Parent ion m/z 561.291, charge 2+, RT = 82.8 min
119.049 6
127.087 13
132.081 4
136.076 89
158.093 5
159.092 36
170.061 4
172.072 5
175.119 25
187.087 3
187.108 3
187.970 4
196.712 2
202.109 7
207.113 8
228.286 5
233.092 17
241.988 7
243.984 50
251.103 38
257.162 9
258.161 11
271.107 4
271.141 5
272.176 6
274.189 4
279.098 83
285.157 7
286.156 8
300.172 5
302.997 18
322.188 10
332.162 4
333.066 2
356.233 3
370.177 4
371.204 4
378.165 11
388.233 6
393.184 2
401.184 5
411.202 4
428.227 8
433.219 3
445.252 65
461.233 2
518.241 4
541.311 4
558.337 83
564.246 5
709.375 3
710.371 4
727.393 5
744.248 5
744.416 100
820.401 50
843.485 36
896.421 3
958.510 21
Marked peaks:
immonium Y	136.076
y1-17	158.093
immonium W	159.092
GN internal	172.072
y1	175.119
a2	251.103
y2-17	257.162
VW-28 internal	258.161
GNV internal	271.141
WL-28 internal	272.176
y2	274.189
b2	279.098
LGN internal	285.157
VW internal	286.156
WL internal	300.172
y3-17	371.204
b3	378.165
y3	388.233
DVW internal	401.184
y4-17	428.227
y4	445.252
y5-17	541.311
y5	558.337
b4	564.246
y6-17	727.393
y6	744.416
y7	843.485
y8	958.510
Rank 1: YDVWLGNVR
Assignment confidence: 0.99
Formula: C52H76N14O14; Theoretical neutral mass: 1120.5665 Da; Explained intensity: 73%; Source protein: Egg-specific protein (693022, Q17219); Neutral mass: 1120.567 Da; Termini: one end was not made by the enzyme; Order taken from the database: none

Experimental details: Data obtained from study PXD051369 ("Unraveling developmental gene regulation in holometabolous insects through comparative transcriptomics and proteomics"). The sample comes from Bombyx mori. Sample conditions: material: whole animal; time: egg, freshly laid (white); stage: egg. Peptides were generated by digestion with trypsin. Instrument = Orbitrap Exploris 480; fragmentation = HCD.